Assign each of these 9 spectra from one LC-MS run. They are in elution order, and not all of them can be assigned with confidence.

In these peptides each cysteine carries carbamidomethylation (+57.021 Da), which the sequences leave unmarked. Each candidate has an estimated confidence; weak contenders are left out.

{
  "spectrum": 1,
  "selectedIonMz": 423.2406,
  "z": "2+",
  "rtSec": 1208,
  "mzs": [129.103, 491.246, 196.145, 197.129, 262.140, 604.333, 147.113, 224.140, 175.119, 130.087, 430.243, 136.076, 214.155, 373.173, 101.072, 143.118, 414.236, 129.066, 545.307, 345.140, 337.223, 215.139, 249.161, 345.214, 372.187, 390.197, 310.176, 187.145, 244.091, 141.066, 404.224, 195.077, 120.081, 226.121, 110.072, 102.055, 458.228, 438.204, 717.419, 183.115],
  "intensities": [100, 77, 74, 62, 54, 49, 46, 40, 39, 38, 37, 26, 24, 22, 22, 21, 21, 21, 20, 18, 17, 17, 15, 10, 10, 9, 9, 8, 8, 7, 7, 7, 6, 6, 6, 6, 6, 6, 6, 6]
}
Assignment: QLLTQDK
Assignment confidence: 0.99
Annotation:
129.103: y1-18
491.246: y4
197.129: LT-18 internal
262.140: y2
604.333: y5
147.113: y1
224.140: b2-18
130.087: y1-17
214.155: a2
373.173: y3-17
101.072: a1
414.236: parent-18^2
345.140: TQD internal
337.223: b3-18
215.139: LT internal
372.187: y3-18
390.197: y3
187.145: LT-28 internal
244.091: QD internal
458.228: LTQD internal
717.419: y6

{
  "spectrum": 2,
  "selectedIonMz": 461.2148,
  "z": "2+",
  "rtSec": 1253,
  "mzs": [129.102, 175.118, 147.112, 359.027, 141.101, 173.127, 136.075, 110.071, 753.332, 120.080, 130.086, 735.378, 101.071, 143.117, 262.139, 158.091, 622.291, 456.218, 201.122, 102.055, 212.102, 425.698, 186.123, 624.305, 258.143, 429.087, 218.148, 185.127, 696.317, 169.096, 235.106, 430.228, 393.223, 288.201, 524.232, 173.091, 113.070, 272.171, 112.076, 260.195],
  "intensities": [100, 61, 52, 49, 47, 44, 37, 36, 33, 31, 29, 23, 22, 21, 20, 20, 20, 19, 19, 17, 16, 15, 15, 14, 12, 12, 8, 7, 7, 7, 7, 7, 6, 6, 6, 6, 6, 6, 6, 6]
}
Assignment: APGTAFDDK
Assignment confidence: 0.90
Annotation:
129.102: y1-18
147.112: y1
141.101: a2
753.332: y7
120.080: immonium F
130.086: y1-17
262.139: y2
425.698: y8^2
696.317: y6
169.096: b2
524.232: y4

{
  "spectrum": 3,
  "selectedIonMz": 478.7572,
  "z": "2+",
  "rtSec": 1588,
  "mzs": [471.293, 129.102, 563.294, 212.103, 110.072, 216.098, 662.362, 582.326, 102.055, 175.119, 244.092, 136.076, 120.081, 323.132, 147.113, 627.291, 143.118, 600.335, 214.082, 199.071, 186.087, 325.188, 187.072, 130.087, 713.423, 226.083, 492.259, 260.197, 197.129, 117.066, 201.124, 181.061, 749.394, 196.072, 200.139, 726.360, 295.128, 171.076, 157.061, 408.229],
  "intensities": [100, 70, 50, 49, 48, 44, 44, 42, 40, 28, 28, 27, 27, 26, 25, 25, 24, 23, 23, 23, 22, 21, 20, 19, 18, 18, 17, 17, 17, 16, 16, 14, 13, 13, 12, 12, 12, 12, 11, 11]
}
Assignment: NEIEPNIK
Assignment confidence: 0.99
Annotation:
471.293: y4
129.102: y1-18
216.098: a2
582.326: y5-18
102.055: immonium E
244.092: b2
147.113: y1
600.335: y5
325.188: PNI internal
130.087: y1-17
713.423: y6
226.083: b2-18
260.197: y2

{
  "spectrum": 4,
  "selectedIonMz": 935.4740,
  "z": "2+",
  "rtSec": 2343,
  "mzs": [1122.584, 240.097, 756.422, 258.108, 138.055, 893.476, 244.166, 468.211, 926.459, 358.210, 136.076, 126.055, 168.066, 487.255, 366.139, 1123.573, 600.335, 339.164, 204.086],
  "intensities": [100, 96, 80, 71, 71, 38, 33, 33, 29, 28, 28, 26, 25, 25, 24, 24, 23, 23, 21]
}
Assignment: EQIDYVTQHGVIEGGPK
Assignment confidence: 0.99
Annotation:
1122.584: y11
240.097: b2-18
756.422: y8
258.108: b2
893.476: y9
244.166: y2
468.211: b4-18
926.459: parent-18^2
358.210: y4
136.076: immonium Y
487.255: y5
600.335: y6

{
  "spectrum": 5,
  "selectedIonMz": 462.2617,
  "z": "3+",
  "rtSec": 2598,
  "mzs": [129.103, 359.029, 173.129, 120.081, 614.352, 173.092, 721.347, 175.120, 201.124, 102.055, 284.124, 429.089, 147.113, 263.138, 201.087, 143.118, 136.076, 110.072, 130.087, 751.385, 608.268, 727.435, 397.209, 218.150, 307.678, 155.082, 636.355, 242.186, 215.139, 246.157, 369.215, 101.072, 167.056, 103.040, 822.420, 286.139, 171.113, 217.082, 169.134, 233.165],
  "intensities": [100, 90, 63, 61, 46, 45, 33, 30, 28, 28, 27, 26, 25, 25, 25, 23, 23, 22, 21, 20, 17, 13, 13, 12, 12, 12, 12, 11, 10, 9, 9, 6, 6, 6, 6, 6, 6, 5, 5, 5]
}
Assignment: AETDLKLPADIAK
Assignment confidence: 0.90
Annotation:
129.103: y1-18
614.352: y6
173.092: a2
201.124: y2-17
102.055: immonium E
284.124: b3-18
147.113: y1
201.087: b2
130.087: y1-17
727.435: y7
397.209: LPAD internal
218.150: y2
307.678: y6^2

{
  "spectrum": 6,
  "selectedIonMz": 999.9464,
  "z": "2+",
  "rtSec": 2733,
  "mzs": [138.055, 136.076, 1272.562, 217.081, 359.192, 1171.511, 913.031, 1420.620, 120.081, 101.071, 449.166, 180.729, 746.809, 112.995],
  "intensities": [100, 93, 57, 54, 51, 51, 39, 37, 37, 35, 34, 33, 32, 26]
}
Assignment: SEYSLFTSESVSEGHPDK
Assignment confidence: 0.60
Annotation:
136.076: immonium Y
1272.562: y12
217.081: b2
359.192: y3
1171.511: y11
120.081: immonium F
449.166: b4-18

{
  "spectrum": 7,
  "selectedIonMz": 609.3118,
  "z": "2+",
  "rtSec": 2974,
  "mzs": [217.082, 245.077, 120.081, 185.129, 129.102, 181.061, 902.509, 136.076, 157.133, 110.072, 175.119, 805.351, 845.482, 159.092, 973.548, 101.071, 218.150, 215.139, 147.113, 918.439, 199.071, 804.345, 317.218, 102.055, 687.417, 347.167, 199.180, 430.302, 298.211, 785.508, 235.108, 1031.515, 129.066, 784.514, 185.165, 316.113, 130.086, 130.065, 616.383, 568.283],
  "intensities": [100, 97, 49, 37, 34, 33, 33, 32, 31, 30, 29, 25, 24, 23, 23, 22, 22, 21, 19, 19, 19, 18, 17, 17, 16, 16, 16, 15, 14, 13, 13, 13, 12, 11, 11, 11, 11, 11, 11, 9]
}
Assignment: DEAGGTAWLVAK
Assignment confidence: 0.99
Annotation:
217.082: a2
245.077: b2
129.102: y1-18
902.509: y9
845.482: y8
159.092: immonium W
973.548: y10
101.071: AG-28 internal
218.150: y2
147.113: y1
317.218: y3
102.055: immonium E
687.417: y6
430.302: y4
129.066: AG internal
316.113: b3
130.086: y1-17
616.383: y5

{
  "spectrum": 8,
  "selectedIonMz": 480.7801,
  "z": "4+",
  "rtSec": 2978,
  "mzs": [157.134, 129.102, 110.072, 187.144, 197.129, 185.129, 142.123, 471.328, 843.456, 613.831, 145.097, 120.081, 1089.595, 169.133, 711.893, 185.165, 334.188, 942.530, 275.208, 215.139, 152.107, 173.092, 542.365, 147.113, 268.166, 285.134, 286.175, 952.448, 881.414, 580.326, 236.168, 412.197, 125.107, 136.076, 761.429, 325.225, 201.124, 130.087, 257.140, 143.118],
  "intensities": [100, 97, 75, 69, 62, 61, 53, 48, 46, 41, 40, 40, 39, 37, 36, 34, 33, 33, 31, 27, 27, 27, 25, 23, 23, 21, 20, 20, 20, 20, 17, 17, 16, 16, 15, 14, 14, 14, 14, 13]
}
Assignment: LTAIVPVHFVGEDAPVKK
Assignment confidence: 0.99
Annotation:
157.134: AI-28 internal
129.102: y1-18
110.072: immonium H
187.144: a2
197.129: b2-18
185.129: AI internal
471.328: y4
843.456: y8
613.831: y11^2
145.097: TA-28 internal
120.081: immonium F
1089.595: y10
711.893: y13^2
334.188: PVH internal
942.530: y9
275.208: y2
215.139: b2
173.092: TA internal
542.365: y5
147.113: y1
268.166: b3-18
285.134: HF internal
286.175: b3
580.326: PVHFV internal
236.168: y4^2
761.429: y14^2
325.225: PVK internal
130.087: y1-17
257.140: HF-28 internal

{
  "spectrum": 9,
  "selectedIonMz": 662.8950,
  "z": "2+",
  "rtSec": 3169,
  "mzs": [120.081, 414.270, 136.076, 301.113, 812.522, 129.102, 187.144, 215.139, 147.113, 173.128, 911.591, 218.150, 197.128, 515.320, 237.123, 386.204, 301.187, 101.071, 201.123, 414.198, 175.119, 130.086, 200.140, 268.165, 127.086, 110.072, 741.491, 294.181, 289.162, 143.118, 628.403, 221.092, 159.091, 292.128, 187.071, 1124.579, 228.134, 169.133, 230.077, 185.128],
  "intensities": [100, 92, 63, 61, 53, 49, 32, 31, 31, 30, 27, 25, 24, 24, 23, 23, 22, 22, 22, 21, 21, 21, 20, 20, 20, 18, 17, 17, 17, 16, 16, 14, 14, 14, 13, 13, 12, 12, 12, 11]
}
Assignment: ADNLVALLTPVAK
Assignment confidence: 0.99
Annotation:
414.270: y4
301.113: b3
812.522: y8
129.102: y1-18
147.113: y1
911.591: y9
218.150: y2
515.320: y5
386.204: a4
201.123: y2-17
414.198: b4
130.086: y1-17
200.140: y2-18
268.165: PVA internal
741.491: y7
628.403: y6
187.071: b2

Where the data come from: The protease here was trypsin. Acquisition details: instrument Q Exactive HF, fragmentation HCD.